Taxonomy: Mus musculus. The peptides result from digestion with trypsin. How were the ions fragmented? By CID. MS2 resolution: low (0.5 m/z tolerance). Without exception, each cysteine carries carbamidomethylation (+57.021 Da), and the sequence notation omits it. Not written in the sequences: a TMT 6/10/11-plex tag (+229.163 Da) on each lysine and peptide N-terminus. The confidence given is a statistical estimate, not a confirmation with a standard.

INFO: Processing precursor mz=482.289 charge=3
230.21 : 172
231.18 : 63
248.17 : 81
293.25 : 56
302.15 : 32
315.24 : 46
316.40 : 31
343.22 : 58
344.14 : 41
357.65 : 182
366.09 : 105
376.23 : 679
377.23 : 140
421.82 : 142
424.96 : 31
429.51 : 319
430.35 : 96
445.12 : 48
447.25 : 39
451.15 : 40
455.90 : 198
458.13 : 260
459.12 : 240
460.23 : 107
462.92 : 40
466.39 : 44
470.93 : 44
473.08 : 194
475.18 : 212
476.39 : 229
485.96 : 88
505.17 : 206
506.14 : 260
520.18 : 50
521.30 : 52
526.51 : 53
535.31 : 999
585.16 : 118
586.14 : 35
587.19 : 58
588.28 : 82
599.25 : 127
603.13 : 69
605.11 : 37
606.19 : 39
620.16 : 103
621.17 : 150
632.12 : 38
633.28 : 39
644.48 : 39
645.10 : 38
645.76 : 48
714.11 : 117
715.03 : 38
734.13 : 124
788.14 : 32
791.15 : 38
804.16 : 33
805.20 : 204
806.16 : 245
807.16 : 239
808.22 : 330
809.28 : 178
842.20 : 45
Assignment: QQVEQQVK
Conf.: almost certain
Close rivals: -
Elemental formula: C57[13C]8H111N15[15N]2O19; Intensity explained: 39%; Source protein: Microtubule cross-linking factor 2 (Mtcl2, E1U8D0); Residues whose order the peaks leave open: Q1-V3
Fragment assignments: {"366.09": "y4++", "376.23": "y1+", "377.23": "y1+ iso1", "421.82": "b5++ or y5-H2O++", "458.13": "a2+ or y2-NH3+", "475.18": "y2+", "476.39": "p-H2O+++", "485.96": "b6++ or b2+", "535.31": "b7++", "585.16": "b3+", "586.14": "b3+ iso1", "603.13": "y3+", "714.11": "b4+", "715.03": "b4+ iso1"}